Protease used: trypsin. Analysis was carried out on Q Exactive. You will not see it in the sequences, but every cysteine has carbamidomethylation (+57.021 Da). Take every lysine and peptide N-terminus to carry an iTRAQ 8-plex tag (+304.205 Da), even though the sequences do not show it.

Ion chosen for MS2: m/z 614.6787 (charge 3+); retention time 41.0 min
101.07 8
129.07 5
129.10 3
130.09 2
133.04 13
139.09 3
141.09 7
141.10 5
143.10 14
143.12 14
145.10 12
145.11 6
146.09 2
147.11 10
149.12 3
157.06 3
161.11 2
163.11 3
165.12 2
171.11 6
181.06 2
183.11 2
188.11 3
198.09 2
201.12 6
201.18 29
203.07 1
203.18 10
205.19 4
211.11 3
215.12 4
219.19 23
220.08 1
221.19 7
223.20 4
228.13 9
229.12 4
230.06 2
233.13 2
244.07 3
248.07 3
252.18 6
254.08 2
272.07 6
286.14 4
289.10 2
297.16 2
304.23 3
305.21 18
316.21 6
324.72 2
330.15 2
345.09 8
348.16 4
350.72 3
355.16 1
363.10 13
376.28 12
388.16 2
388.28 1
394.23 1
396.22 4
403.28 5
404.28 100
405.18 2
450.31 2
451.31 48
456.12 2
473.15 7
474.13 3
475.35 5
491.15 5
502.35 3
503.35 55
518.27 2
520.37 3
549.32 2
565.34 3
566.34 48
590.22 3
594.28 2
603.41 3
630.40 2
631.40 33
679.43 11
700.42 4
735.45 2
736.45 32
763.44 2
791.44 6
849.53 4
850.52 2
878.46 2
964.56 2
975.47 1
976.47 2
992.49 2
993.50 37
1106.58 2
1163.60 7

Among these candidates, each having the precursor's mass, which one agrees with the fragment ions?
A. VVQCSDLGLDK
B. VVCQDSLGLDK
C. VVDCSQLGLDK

A
Matches (b and y ions) = 14 for A, 11 for B and 10 for C.

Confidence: secure, 99%
Peak identities: Imm-Q (101.07), Imm-C(cam) (133.04), int. LG-CO (143.12), int. LG (171.11), int. DL-CO (201.12), int. SD (203.07), int. CS-CO (220.08), int. VQ (228.13), int. DL (229.12), int. CS-H2O (230.06), int. CS (248.07), int. DLG (286.14), int. QC (289.10), cleaved tag (305.21), int. CSD-H2O (345.09), int. CSD (363.10), a1 (376.28), int. VQC (388.16), b1 (404.28), y1 (451.31), a2 (475.35), int. QCSD (491.15), b2 (503.35), y2-NH3 (549.32), y2 (566.34), a3 (603.41), b3 (631.40), y3 (679.43), y4 (736.45), a4 (763.44), b4 (791.44), y5 (849.53), b5 (878.46), y6 (964.56), b6-H2O (975.47), b6-NH3 (976.47), b6 (993.50), b7 (1106.58), b8 (1163.60)